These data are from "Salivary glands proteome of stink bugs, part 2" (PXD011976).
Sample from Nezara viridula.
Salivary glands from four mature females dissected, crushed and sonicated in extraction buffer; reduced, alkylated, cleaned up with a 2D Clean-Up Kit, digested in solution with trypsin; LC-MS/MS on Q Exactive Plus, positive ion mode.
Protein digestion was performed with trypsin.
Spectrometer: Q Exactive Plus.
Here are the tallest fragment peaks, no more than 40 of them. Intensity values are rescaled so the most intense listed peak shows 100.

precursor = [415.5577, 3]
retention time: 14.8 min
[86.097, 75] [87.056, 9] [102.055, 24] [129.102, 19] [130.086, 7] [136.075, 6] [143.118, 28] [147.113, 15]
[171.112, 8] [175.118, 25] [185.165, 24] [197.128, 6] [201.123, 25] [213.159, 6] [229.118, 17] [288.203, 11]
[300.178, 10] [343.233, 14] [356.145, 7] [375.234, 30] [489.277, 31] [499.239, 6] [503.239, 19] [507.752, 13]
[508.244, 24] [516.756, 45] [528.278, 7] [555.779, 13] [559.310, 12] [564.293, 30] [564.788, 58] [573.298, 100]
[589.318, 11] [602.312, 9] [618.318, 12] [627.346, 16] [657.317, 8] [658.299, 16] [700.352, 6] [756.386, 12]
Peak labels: 175.118 y1+ +R | 288.203 y2+ +L | 375.234 y3+ +S | 489.277 y4+ +N | 618.318 y5+ +E | 516.756 y8++ +REE | 573.298 y9++ +L | 213.159 b2+ +VL | 627.346 b5+ +REE | 756.386 b6+ +E | 507.752 y8-H2O++ | 508.244 y8-NH3++ | 564.293 y9-H2O++ | 564.788 y9-NH3++ | 185.165 a2+ | 201.123 int SL | 528.278 int LREE | 86.097 L/I immonium | 87.056 N immonium | 102.055 E immonium
Best candidate: VLREEENSLR (confidence 99%)
Modifications: none | Formula: C51H89N17O19 | Monoisotopic mass: 1243.6521 Da | Error: -0.6 ppm | Backbone bonds with an ion: 7 of 9 | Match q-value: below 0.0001 | Source protein: MSP domain-containing protein (NEZAVI_LOCUS1625, A0A9P0GWH2) | Position in protein: 167-176 | Organism: Nezara viridula | Precursor neutral mass: 1243.651 Da